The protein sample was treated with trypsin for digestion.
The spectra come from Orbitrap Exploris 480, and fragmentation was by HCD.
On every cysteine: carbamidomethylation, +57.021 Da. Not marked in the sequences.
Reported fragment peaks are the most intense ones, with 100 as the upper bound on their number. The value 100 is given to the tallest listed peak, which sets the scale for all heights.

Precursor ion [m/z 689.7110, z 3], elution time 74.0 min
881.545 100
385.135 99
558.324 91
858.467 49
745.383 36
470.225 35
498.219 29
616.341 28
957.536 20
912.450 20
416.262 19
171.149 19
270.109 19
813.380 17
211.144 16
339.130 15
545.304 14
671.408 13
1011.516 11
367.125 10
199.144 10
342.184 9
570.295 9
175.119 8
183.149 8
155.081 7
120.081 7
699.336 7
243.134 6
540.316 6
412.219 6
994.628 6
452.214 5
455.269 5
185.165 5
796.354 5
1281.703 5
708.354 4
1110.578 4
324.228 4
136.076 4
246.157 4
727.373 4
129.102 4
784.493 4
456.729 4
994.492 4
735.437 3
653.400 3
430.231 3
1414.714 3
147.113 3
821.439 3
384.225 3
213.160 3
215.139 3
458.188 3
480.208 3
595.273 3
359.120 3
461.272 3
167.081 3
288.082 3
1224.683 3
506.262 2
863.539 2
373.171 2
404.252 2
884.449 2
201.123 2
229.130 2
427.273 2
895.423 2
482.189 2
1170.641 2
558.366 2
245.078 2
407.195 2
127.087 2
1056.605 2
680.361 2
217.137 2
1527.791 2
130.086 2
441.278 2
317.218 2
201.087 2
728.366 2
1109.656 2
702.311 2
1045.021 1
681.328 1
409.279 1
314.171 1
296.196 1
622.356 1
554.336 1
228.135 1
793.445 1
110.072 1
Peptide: VVPLMIDENVVIEAEGIAR, firm, 99%
Theoretical neutral mass: 2066.1082 Da
Error: +1.4 ppm
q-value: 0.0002
Residues whose order the peaks leave open: D7-E8, G16-I17
Fragment ions: 171.15 (a(2)) | 175.12 (y(1)) | 199.14 (b(2)) | 229.13 (y(2)-NH3) | 246.16 (y(2)) | 296.20 (b(3)) | 314.17 (internal IEA) | 342.18 (internal PLM) | 359.12 (internal DEN) | 409.28 (b(4)) | 416.26 (y(4)) | 455.27 (internal PLMI) | 458.19 (internal DENV) | 540.32 (b(5)) | 545.30 (y(5)) | 570.30 (internal PLMID) | 616.34 (y(6)) | 653.40 (b(6)) | 699.34 (internal PLMIDE) | 727.37 (y(7)-H2O) | 745.38 (y(7)) | 858.47 (y(8)) | 957.54 (y(9)) | 994.49 (b(9)-NH3) | 1011.52 (b(9)) | 1056.61 (y(10)) | 1110.58 (b(10)) | 1170.64 (y(11)) | 1414.71 (y(13)) | 1527.79 (y(14))